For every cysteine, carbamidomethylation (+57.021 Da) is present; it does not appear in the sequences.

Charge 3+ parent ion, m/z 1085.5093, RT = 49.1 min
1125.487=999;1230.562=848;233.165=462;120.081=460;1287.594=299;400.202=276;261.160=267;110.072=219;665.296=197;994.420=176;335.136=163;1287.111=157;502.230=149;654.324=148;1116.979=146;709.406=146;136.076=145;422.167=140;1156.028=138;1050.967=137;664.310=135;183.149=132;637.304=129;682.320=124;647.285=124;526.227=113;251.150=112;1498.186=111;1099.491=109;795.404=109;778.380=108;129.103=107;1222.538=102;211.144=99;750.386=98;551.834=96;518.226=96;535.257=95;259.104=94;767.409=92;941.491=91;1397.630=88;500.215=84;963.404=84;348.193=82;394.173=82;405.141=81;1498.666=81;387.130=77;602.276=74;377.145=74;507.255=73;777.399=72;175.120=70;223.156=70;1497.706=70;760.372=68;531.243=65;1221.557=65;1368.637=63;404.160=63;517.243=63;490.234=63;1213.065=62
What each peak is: y3 +HIM at 400.202; y4 +M at 531.243; y5 +A at 602.276; y8 +TME at 963.404; y19++ at 1125.487; y21++ +PI at 1230.562; y22++ +I at 1287.111; y23++ +Y at 1368.637; b2 +FL at 261.160; b3 +S at 348.193; b6 +NGY at 682.320; b7 +I at 795.404; y19-NH3++ at 1116.979; y21-H2O++ at 1221.557; b5-NH3 at 502.230; b6-H2O at 664.310; b6-NH3 at 665.296; b7-H2O at 777.399; b7-NH3 at 778.380; a2 at 233.165; a6 at 654.324; a7 at 767.409; int(IP-CO) at 183.149; int(IP) at 211.144; int(HI-CO) at 223.156; int(HI) at 251.150; int(SNG) at 259.104; int(NGY) at 335.136; int(DNF) at 377.145; int(SNGY) at 422.167; int(PGQQD) at 526.227; immonium H at 110.072; immonium F at 120.081; immonium Y at 136.076
Top hit: FLSNGYIPIPGQQDKDNFQETMEAMHIM
How sure: 90%
PTMs: none; Theoretical neutral mass: 3253.4882 Da; Explained intensity: 68%; Bond coverage: 10 of 27; From protein: Myosin-10 (MYH10, P35580); Protein positions: 309-336; Residues the ladder does not order: F1-L2, N4-G5, P8-I9, P10-E20, T21-E23, H26-M28

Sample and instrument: This sample is of Homo sapiens origin. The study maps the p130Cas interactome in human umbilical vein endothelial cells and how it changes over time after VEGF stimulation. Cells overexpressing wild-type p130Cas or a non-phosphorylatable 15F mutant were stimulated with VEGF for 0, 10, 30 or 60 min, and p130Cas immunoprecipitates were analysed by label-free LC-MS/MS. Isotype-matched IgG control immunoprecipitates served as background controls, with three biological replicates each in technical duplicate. Conditions of this sample: strain: HUVEC; material: endothelial cell lysate immunoprecipitate; treatment: VEGF; time: 60 min; extract: control IP (mouse IgG); method: nanoLC-MS/MS Q Exactive, label-free DDA. For these spectra the fragmentation method was HCD.